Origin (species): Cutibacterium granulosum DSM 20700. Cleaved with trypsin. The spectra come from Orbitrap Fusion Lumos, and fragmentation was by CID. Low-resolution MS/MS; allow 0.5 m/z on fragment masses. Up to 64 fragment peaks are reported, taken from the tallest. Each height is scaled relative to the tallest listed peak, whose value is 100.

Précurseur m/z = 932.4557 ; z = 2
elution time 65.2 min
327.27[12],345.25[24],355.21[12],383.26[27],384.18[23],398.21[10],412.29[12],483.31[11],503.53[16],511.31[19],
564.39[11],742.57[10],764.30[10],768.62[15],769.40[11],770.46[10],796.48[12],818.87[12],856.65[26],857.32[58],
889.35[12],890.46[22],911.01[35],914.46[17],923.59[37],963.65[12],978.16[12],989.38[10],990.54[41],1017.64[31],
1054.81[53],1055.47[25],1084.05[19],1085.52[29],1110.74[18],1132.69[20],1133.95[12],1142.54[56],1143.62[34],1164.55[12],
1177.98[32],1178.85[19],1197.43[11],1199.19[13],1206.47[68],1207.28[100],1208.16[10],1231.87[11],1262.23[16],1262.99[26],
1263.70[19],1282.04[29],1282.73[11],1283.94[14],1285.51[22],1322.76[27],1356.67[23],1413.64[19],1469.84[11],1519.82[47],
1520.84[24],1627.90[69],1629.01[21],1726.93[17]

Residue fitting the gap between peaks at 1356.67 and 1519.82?
Gap of 163.15 observed, consistent with residue mass 163.06 for tyrosine (Y).

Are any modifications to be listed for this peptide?
None to report.

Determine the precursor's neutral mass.
By the relation M = (m/z − 1.00728) × 2, M is 1862.897 Da.

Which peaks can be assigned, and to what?
345.25 [y3] | 742.57 [y6] | 1017.64 [y9] | 1164.55 [y10] | 1322.76 [y12] | 1469.84 [y13] | 1627.90 [y15] | 1726.93 [y16] | 1356.67 [b13] | 1519.82 [b14] | 327.27 [y3-H2O] | 923.59 [p-H2O++] | 1520.84 [b14 isotope] | 1629.01 [y15 isotope]

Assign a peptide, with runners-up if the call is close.
HVGTFGTFGAFSFYPTK
Estimated probability: 99%

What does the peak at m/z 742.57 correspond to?
At m/z 742.57 the ion is y6, which denotes the last 6 residues (SFYPTK), charge 1+.